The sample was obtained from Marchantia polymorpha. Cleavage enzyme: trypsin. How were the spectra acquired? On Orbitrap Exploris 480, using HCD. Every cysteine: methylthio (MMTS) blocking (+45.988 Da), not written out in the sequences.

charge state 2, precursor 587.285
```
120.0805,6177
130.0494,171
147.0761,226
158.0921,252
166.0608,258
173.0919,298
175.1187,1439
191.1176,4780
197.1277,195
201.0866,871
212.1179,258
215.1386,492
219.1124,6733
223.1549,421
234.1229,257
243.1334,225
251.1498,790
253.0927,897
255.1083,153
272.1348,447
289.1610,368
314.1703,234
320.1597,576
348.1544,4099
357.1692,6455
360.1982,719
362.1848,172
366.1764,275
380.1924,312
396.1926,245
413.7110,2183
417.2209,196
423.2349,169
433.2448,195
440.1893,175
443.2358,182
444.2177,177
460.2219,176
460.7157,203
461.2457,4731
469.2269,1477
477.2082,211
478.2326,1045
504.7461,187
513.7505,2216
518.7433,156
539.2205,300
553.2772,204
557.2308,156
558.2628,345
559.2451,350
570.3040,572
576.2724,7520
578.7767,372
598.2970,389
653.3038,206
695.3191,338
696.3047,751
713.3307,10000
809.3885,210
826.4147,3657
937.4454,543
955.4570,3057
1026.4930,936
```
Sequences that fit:
1. FAELHDTANR - high
Modifications: none
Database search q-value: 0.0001
Organism: Marchantia polymorpha
Fragment ions:
* 120.0805 = imm(F)
* 158.0921 = y1-17
* 173.0919 = int. TA
* 175.1187 = y1
* 191.1176 = a2
* 201.0866 = int. AE
* 215.1386 = int. EL-28
* 219.1124 = b2
* 223.1549 = int. LH-28
* 243.1334 = int. EL
* 251.1498 = int. LH
* 253.0927 = int. HD
* 272.1348 = y2-17
* 289.1610 = y2
* 314.1703 = int. AEL
* 320.1597 = a3
* 348.1544 = b3
* 357.1692 = b6^2
* 360.1982 = y3
* 366.1764 = int. LHD
* 380.1924 = int. ELH
* 413.7110 = y7^2
* 443.2358 = y4-18
* 444.2177 = y4-17
* 469.2269 = y8-18^2
* 478.2326 = y8^2
* 504.7461 = y9-18^2
* 513.7505 = y9^2
* 558.2628 = y5-18
* 559.2451 = y5-17
* 570.3040 = a5
* 576.2724 = y5
* 578.7767 = precursor-17^2
* 598.2970 = b5
* 695.3191 = b6-18
* 696.3047 = y6-17
* 713.3307 = b6
* 809.3885 = y7-17
* 826.4147 = y7
* 937.4454 = y8-18
* 955.4570 = y8
* 1026.4930 = y9